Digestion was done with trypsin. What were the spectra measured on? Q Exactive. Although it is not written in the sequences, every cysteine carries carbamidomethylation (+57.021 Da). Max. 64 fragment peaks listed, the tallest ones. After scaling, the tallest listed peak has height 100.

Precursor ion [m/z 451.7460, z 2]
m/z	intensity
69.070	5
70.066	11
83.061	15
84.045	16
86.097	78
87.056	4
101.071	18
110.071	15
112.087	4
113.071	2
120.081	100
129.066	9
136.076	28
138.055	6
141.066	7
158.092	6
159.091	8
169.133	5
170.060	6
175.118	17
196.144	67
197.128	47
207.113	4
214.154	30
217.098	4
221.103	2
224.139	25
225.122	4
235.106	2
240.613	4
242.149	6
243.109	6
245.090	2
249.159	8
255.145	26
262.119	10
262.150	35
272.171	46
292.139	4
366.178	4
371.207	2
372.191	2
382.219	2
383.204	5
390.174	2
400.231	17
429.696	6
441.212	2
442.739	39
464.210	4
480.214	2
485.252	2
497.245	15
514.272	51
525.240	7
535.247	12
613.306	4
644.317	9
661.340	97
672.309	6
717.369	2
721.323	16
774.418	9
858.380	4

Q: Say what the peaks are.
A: {"y1+": 175.118, "y2+": 272.171, "y3+": 400.231, "y4+": 514.272, "y5+": 661.340, "y6+": 774.418, "b2+": 242.149, "y1-NH3+": 158.092, "y2-NH3+": 255.145, "y3-H2O+": 382.219, "y3-NH3+": 383.204, "y4-NH3+": 497.245, "y5-NH3+": 644.317, "b2-H2O+": 224.139, "b2-NH3+": 225.122, "b3-H2O+": 371.207, "b3-NH3+": 372.191, "b4-H2O+": 485.252, "b5-H2O+": 613.306, "a1+": 101.071, "a2+": 214.154, "p-H2O++": 442.739, "internal NQ": 243.109, "internal FN": 262.119, "internal FNQ": 390.174, "immonium P": 70.066, "immonium Q-NH3": 84.045, "immonium L/I": 86.097, "immonium N": 87.056, "immonium R-NH3": 112.087, "immonium F": 120.081}

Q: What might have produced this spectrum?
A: QLFNQPR (0.99)

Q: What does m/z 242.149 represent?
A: Ion b2+ is the peak at m/z 242.149: the first 2 residues (QL), charge 1+.

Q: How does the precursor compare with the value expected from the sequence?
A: The computed m/z is 451.7458; the error is therefore +0.5 ppm.